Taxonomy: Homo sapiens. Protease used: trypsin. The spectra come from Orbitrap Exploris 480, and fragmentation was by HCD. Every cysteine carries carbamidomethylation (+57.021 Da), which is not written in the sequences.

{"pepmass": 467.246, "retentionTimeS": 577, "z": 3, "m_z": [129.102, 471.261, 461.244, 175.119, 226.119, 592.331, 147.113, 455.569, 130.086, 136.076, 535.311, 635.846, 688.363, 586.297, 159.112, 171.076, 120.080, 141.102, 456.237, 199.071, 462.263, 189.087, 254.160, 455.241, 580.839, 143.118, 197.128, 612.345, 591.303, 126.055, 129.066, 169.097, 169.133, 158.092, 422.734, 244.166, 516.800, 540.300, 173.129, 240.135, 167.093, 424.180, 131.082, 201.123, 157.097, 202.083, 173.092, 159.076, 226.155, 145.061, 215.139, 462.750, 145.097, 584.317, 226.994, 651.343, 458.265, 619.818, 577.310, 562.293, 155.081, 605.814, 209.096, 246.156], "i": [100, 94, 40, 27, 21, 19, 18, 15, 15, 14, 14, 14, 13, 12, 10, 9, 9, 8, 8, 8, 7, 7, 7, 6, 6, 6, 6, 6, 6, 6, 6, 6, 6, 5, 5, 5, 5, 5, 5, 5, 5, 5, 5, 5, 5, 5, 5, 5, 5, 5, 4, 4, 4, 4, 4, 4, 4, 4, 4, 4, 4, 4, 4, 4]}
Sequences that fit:
- ESNKPRPSELSR	secure, 99%
Elemental formula: C57H98N20O21
Calculated monoisotopic mass: 1398.7215 Da
Explained intensity: 38%
Protein match: Ribosome biogenesis protein SLX9 homolog (SLX9, Q9NSI2)
Protein positions: 169-180
Species: Homo sapiens
Neutral mass: 1398.716 Da
Assigned peaks: 175.119 (y1), 591.303 (y5), 688.363 (y6), 422.734 (y7²⁺), 471.261 (y8²⁺), 535.311 (y9²⁺), 592.331 (y10²⁺), 635.846 (y11²⁺), 158.092 (y1-NH3), 462.263 (y8-H2O²⁺), 462.750 (y8-NH3²⁺), 199.071 (b2-H2O), 189.087 (a2), 461.244 (precursor-H2O³⁺)